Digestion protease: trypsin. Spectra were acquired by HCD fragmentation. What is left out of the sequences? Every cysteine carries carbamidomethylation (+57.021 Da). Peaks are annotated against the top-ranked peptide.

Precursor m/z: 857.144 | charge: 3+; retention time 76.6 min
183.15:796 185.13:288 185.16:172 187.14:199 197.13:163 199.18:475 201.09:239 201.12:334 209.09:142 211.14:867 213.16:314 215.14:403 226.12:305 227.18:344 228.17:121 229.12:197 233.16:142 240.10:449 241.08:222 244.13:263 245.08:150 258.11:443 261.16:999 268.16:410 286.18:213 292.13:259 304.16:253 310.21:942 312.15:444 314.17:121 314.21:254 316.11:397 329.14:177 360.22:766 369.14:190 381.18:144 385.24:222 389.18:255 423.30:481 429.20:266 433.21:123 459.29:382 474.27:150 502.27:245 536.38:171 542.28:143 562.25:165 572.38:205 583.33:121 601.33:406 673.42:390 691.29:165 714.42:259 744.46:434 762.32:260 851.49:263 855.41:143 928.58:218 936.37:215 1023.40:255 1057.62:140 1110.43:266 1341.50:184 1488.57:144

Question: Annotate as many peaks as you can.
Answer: 261.16 y2 +NK; 360.22 y3 +V; 459.29 y4 +V; 572.38 y5 +L; 673.42 y6 +T; 744.46 y7 +A; 928.58 y9 +AL; 1057.62 y10 +E; 292.13 b3 +SGF; 389.18 b4 +P; 502.27 b5 +I; 601.33 b6 +V; 714.42 b7 +I; 244.13 y2-NH3; 583.33 b6-H2O; 474.27 a5; 268.16 int LAT-H2O; 286.18 int LAT; 310.21 int PIV; 314.17 int IAE; 314.21 int TLV; 316.11 int AED; 329.14 int QEA; 385.24 int ATLV; 423.30 int PIVI; 429.20 int IAED; 536.38 int PIVII

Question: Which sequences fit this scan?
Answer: SGFPIVIIAEDIEQEALATLVVNK
ID confidence: 0.99

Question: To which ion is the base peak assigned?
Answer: It is y2 at m/z 261.16: the last 2 residues (NK), charge 1+.

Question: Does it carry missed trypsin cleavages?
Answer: No.